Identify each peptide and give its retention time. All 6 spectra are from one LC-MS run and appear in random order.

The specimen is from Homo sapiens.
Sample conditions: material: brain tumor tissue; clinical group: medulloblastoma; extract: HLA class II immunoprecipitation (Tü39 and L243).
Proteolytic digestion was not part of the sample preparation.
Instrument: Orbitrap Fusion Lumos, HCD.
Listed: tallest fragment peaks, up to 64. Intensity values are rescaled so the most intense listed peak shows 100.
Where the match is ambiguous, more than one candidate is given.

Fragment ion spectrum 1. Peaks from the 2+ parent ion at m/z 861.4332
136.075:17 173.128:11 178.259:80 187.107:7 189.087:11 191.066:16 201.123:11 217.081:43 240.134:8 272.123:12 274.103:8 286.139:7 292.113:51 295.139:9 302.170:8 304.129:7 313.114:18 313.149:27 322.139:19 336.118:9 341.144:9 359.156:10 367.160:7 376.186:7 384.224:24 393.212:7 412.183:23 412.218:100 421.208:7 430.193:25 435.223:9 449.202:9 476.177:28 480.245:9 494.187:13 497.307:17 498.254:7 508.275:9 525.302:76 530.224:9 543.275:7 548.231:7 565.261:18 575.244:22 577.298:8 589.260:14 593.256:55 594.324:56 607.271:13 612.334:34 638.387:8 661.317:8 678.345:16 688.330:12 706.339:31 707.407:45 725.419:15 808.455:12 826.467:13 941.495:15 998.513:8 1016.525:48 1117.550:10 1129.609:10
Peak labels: 191.066: y2 | 292.113: y3 | 1016.525: y10 | 1129.609: y11 | 272.123: b3 | 359.156: b4 | 430.193: b5 | 593.256: b6 | 706.339: b7 | 1117.550: b11 | 274.103: y3-H2O | 998.513: y10-H2O | 341.144: b4-H2O | 412.183: b5-H2O | 575.244: b6-H2O | 688.330: b7-H2O | 565.261: a6 | 678.345: a7 | 295.139: internal-PTN-H2O | 302.170: internal-SIT | 304.129: internal-SAY-H2O | 313.149: internal-PTN | 322.139: internal-SAY | 412.218: internal-PTNV | 421.208: internal-VSAY | 435.223: internal-SAYI | 525.302: internal-PTNVI | 612.334: internal-PTNVIS | 136.075: immonium Y
Assignment: GDVSAYIPTNVISITDG - almost certain, 99%
Recorded at 84.2 min

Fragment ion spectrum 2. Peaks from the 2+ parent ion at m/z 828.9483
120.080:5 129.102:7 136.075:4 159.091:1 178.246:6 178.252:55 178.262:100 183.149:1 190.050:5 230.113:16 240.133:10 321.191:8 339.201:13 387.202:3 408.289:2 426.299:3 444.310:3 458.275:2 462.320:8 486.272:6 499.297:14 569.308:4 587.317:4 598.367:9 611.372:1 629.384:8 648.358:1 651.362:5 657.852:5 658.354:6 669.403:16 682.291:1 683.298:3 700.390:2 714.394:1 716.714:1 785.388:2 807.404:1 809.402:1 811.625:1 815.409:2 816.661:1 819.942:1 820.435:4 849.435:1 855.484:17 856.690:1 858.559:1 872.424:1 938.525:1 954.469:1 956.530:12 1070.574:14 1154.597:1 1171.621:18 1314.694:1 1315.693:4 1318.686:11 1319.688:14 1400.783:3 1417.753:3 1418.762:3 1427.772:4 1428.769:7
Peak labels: 230.113: y3 | 499.297: y5 | 598.367: y6 | 669.403: y7 | 855.484: y8 | 956.530: y9 | 1070.574: y10 | 1171.621: y11 | 1318.686: y12 | 1417.753: y13 | 240.133: b2 | 339.201: b3 | 486.272: b4 | 587.317: b5 | 1314.694: b11 | 657.852: b11²⁺ | 1427.772: b12 | 714.394: b12²⁺ | 938.525: y9-H2O | 1154.597: y11-NH3 | 321.191: b3-H2O | 569.308: b5-H2O | 785.388: b7-NH3 | 458.275: a4 | 819.942: p-H2O²⁺ | 820.435: p-NH3²⁺ | 120.080: immonium F | 159.091: immonium W | 658.354: b11²⁺ isotope | 1319.688: y12 isotope | 1418.762: y13 isotope | 1428.769: b12 isotope
Assignment: [-17.0265]-QKVFTNTWAVRIPGG - almost certain, 99%
Recorded at 71.0 min

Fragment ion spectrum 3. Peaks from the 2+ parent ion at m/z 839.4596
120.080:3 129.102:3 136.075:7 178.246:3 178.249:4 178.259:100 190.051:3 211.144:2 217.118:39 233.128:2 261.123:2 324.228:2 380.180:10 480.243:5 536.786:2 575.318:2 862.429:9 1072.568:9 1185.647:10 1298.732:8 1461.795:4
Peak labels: 217.118: y2 | 380.180: y3 | 575.318: b5 | 862.429: b8 | 480.243: b9²⁺ | 1072.568: b10 | 536.786: b10²⁺ | 1185.647: b11 | 1298.732: b12 | 1461.795: b13 | 211.144: internal-PL | 233.128: internal-YP-CO | 261.123: internal-YP | 324.228: internal-PLL | 120.080: immonium F | 136.075: immonium Y
Assignment: DLKAFSAEPLLIYPT - almost certain, 99%
Recorded at 85.5 min

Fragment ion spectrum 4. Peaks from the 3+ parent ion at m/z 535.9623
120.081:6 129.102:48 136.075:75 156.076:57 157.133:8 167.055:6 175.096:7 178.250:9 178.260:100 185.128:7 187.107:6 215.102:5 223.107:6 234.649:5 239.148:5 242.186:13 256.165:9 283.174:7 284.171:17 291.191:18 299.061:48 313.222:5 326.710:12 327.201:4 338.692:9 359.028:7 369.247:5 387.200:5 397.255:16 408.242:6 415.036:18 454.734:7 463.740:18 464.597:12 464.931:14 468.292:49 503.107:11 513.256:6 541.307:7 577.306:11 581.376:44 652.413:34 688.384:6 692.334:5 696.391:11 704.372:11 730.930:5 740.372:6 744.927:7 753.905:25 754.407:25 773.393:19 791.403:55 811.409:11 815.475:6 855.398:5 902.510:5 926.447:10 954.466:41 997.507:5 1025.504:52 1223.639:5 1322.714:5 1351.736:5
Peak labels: 156.076: y1 | 284.171: y2 | 397.255: y3 | 468.292: y4 | 234.649: y4²⁺ | 581.376: y5 | 291.191: y5²⁺ | 652.413: y6 | 326.710: y6²⁺ | 815.475: y7 | 408.242: y7²⁺ | 902.510: y8 | 696.391: y12²⁺ | 464.597: y12³⁺ | 753.905: y13²⁺ | 215.102: b2 | 541.307: b5 | 704.372: b6 | 791.403: b7 | 954.466: b8 | 1025.504: b9 | 513.256: b9²⁺ | 1322.714: b12 | 773.393: b7-H2O | 387.200: b7-H2O²⁺ | 187.107: a2 | 997.507: a9 | 157.133: internal-AL-CO | 185.128: internal-AL | 242.186: internal-LK | 256.165: internal-ALA | 313.222: internal-ALK | 369.247: internal-ALAL | 136.075: immonium Y | 464.931: y12³⁺ isotope | 754.407: y13²⁺ isotope
Assignment: VDARVYSYALALKH - almost certain, 99%
Recorded at 51.3 min

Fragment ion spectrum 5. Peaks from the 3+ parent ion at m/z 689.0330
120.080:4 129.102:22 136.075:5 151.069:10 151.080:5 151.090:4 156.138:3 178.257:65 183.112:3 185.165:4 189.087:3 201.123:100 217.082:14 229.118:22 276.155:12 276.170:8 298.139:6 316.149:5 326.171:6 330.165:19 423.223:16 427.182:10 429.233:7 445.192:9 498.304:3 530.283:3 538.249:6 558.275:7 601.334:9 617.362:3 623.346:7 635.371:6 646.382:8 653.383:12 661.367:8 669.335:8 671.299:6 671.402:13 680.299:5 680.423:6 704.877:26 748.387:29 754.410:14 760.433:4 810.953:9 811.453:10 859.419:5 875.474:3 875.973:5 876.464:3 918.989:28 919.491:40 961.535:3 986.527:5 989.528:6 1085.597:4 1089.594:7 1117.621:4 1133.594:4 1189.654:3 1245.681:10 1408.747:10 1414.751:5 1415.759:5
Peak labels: 276.155: y2 | 423.223: y3 | 538.249: y4 | 326.171: y5²⁺ | 748.387: y6 | 989.528: y8 | 1117.621: y9 | 1245.681: y11 | 623.346: y11²⁺ | 1408.747: y12 | 704.877: y12²⁺ | 754.410: y13²⁺ | 810.953: y14²⁺ | 875.474: y15²⁺ | 918.989: y16²⁺ | 229.118: b2 | 316.149: b3 | 445.192: b4 | 558.275: b5 | 1189.654: b11 | 1414.751: b13 | 298.139: b3-H2O | 427.182: b4-H2O | 859.419: b8-H2O | 201.123: a2 | 530.283: a5 | 189.087: internal-SE-CO | 217.082: internal-SE | 276.170: internal-FK | 330.165: internal-ISE | 429.233: internal-SELV | 601.334: internal-PLDFK | 120.080: immonium F | 136.075: immonium Y | 811.453: y14²⁺ isotope | 875.973: y15²⁺ isotope | 919.491: y16²⁺ isotope | 1415.759: b13 isotope
Assignment: DISELVYGAKLQPLDFKE - almost certain, 99%
Recorded at 79.2 min

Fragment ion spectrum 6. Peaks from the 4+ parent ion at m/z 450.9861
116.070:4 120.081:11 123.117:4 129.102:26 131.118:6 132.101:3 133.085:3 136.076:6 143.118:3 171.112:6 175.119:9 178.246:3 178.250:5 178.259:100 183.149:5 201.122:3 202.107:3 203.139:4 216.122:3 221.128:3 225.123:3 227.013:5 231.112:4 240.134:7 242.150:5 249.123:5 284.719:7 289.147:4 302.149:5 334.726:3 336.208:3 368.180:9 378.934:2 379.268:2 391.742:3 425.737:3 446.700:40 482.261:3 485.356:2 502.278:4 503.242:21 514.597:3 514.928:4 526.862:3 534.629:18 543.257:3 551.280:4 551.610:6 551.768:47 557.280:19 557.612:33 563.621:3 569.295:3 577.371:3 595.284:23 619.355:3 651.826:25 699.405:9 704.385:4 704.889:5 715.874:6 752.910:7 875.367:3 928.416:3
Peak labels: 175.119: y1 | 289.147: y4²⁺ | 446.700: y7²⁺ | 503.242: y8²⁺ | 551.768: y9²⁺ | 368.180: y9³⁺ | 595.284: y10²⁺ | 651.826: y11²⁺ | 715.874: y12²⁺ | 242.150: b2 | 699.405: b6 | 875.367: y7-NH3 | 543.257: y9-NH3²⁺ | 225.123: b2-NH3 | 482.261: b4-NH3
Assignment: LQEKLSPLGEEMRDR - almost certain, 99%
Recorded at 40.1 min